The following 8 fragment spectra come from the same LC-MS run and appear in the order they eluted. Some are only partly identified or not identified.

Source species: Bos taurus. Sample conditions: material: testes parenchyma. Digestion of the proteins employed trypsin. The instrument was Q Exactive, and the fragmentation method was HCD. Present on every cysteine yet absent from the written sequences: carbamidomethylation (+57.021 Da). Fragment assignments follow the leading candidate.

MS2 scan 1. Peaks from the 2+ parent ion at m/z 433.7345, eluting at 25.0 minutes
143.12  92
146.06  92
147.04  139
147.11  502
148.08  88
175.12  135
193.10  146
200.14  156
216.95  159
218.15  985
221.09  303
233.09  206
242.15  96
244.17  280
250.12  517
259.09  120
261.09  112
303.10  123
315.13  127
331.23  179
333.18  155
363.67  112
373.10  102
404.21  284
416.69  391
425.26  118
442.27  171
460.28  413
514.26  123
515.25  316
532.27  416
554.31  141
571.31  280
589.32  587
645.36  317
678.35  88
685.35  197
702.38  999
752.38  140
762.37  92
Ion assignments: y1 +K 147.11, y2 +P 244.17
Peptide: APLEPDPK
Reliability: 50%
Close rivals: something else, 50%
Another precursor seems to contribute: YGIQADAK, 2+, precursor 433.22. Ions: y2 218.15, b2 221.09, y3 333.18, y4 404.21, y5 532.27, y6 645.36, y7 702.38

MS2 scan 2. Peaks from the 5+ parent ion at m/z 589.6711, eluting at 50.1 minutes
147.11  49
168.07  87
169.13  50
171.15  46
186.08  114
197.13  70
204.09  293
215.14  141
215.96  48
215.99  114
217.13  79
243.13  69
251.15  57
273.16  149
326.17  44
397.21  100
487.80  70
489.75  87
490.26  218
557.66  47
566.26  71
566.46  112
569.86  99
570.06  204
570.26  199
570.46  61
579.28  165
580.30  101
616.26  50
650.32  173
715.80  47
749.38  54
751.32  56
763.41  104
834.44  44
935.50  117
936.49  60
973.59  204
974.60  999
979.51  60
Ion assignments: y1 +K 147.11, y5^2+ 273.16, y11^2+ 616.26, y13^2+ +AQ 715.80, y14^2+ +A 751.32, y27^5+ 569.86, b2 +VP 197.13, a2 169.13, y27^5+ isotope 570.06, y27^5+ 2nd isotope 570.26, y27^5+ 3rd isotope 570.46
Peptide: VPFDAATLHTSTAMAAQHGM[+15.9949]DDDGRGQK
Reliability: 60%
Close rivals: something else, 40%

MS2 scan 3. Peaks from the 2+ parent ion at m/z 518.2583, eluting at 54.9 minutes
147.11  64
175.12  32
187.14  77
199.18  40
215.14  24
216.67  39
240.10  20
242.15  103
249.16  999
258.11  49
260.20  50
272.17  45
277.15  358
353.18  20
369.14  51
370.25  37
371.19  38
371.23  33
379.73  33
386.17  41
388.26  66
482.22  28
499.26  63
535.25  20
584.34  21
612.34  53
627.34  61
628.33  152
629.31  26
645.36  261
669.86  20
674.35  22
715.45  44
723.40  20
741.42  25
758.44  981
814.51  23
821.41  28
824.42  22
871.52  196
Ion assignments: y1 +R 175.12, y6 674.35, y7 +F 821.41
Peptide: VDFGEIAER
Reliability: 90%

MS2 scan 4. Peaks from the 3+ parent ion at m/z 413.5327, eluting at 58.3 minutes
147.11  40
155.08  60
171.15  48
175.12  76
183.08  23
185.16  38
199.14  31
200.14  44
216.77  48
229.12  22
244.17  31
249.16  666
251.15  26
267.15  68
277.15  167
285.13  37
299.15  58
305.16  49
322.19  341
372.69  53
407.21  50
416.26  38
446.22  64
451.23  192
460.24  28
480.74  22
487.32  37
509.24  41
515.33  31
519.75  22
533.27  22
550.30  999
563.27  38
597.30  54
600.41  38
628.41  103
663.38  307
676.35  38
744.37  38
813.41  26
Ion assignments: y1 +K 147.11, y2 +P 244.17, y4 +DT 460.24, y5 +H 597.30, y5^2+ 299.15, y6 +F 744.37, y6^2+ 372.69, y7^2+ +F 446.22, y8^2+ +F 519.75, b2-18 183.08
Peptide: EAFFFHDTPK
Reliability: 90%

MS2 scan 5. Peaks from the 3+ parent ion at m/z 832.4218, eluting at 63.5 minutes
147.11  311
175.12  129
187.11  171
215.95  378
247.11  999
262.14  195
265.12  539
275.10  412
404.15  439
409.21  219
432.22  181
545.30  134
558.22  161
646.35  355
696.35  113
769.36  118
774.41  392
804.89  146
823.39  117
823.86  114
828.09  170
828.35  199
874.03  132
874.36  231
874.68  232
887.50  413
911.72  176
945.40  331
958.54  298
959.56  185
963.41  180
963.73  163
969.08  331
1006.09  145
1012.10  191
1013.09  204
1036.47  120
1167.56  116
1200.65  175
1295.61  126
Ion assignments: y1 +R 175.12, y3 +QE 432.22, y4 +L 545.30, y5 +T 646.35, y6 +Q 774.41, y7 +L 887.50, y8 +A 958.54, y10 +NQ 1200.65, b7 823.39, b11 1167.56, b12 +Q 1295.61, b14^2+ +NQ 769.36, b15^2+ +A 804.89, b10-18 1036.47
Peptide: IIQDHSEGSSLQNQALQTLQER
Reliability: 90%

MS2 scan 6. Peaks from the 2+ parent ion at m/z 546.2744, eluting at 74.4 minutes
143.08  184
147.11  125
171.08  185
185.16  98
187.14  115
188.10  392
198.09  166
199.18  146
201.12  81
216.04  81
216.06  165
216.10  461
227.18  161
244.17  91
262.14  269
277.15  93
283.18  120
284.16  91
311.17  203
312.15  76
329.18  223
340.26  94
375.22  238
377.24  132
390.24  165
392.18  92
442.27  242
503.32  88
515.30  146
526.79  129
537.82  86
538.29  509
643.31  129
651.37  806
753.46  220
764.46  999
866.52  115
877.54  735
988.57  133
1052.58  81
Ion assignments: y1 +K 147.11, y5 643.31, b2-18 171.08
Peptide: STFIEYFGK
Reliability: 90%
Another precursor seems to contribute: NTLIIYLDK, 2+, precursor 546.82. Ions: b2 216.10, y2 262.14, b3 329.18, y3 375.22, y4 538.29, y5 651.37, y6 764.46, y7 877.54

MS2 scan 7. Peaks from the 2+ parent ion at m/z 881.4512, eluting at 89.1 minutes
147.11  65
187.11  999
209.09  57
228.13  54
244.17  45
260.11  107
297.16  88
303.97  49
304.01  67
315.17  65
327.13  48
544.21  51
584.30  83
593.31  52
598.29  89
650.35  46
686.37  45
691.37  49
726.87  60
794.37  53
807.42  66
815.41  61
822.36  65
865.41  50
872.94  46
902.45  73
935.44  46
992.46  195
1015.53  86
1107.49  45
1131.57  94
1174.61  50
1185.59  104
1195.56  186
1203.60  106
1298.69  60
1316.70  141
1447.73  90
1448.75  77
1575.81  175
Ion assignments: y2 +PA 187.11, y3 +Q 315.17, b6 686.37, b7 +E 815.41, b8 +S 902.45, b9 +I 1015.53, b11 +ST 1203.60, b12 +L 1316.70, b13 +M 1447.73, b14 +Q 1575.81, y3-18 297.16, b11-18 1185.59, b11-18^2+ 593.31, b12-18 1298.69, b12-17^2+ 650.35, precursor-17^2+ 872.94, internal MQ 260.11
Peptide: KLSEVEESISTLMQPA
Reliability: 99%

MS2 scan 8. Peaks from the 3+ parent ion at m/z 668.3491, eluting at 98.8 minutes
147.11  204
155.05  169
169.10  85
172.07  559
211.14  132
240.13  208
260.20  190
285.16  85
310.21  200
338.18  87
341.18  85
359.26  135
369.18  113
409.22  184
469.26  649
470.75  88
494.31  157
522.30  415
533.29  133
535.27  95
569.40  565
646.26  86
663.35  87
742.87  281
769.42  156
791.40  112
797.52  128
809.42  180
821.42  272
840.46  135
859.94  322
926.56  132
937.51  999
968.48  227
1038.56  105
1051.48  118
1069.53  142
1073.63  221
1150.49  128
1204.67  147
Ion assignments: y1 +K 147.11, y2 +I 260.20, y3 +V 359.26, y5 +PI 569.40, y7 +EV 797.52, y8 +E 926.56, y9 +F 1073.63, y10 +M 1204.67, y13^2+ +FEH 809.42, y14^2+ +T 859.94, b2 +GN 172.07, b3 +I 285.16, b2-17 155.05, b4-17 369.18, internal VPI 310.21
Peptide: GNITFEHMFEEVPIVIK
Reliability: 99%